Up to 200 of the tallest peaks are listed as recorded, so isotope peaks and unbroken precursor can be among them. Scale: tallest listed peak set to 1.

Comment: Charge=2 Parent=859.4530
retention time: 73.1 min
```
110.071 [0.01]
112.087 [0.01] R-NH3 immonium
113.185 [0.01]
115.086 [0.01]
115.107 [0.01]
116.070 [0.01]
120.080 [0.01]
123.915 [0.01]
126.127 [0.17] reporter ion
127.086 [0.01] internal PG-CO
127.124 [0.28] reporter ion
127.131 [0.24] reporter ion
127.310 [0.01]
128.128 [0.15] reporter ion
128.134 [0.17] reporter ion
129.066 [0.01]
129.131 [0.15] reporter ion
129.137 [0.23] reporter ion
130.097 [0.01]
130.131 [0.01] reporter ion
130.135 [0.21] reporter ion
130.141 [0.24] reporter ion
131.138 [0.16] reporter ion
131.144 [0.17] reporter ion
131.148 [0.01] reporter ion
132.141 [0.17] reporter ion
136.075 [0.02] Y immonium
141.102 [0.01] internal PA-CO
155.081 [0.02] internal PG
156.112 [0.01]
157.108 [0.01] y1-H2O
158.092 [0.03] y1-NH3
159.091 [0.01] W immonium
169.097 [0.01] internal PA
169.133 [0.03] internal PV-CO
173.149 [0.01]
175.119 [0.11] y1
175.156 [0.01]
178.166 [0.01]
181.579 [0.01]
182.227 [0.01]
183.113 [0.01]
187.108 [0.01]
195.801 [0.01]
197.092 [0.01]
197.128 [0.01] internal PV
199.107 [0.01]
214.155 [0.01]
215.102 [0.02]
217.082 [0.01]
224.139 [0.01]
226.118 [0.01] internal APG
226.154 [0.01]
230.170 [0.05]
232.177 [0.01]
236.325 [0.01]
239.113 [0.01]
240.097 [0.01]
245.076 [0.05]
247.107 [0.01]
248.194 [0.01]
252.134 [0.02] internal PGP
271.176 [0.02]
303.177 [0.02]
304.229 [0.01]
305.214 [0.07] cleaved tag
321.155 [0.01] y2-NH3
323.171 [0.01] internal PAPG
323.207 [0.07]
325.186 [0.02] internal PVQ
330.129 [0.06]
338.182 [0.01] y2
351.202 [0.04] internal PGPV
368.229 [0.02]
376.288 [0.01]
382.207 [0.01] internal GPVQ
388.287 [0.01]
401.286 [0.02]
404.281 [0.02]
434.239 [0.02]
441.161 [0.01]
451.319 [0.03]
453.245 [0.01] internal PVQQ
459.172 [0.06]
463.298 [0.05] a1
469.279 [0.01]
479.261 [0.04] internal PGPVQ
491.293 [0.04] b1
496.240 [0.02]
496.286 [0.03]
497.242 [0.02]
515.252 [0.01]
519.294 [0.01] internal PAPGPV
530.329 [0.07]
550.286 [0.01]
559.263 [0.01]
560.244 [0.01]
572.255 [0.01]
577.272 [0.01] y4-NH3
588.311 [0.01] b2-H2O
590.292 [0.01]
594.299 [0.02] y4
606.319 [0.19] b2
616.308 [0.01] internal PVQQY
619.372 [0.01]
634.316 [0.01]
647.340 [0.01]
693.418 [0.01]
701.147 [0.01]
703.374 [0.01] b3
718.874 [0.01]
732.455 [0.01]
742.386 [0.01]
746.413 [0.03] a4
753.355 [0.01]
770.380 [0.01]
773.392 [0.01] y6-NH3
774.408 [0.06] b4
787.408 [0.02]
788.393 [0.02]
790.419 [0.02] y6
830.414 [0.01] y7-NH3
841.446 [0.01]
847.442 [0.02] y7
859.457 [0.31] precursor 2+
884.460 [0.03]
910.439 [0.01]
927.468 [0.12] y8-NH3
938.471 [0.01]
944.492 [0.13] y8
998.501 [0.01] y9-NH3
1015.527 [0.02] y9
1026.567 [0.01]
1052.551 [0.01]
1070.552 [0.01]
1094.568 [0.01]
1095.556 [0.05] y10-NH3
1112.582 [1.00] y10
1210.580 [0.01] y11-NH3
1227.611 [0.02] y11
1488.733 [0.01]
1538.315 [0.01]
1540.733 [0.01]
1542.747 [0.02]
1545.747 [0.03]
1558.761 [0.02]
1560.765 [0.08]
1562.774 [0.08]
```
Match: [+304.2071]-WDPAPGPVQQYR - 99%
PTMs: a TMTpro tag on the N-terminus; Theoretical neutral mass: 1716.8908 Da; Intensity explained: 79%; Backbone bonds with an ion: 9 of 11; Measured neutral mass: 1716.891 Da; Residues whose order the peaks leave open: P7-V8

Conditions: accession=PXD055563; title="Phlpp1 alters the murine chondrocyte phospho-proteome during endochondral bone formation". The sample originates from Mus musculus. The sample: material: chondrocytes; extract: total protein (unenriched); fraction: 04. Digestion: trypsin. These spectra were measured on Orbitrap Fusion Lumos.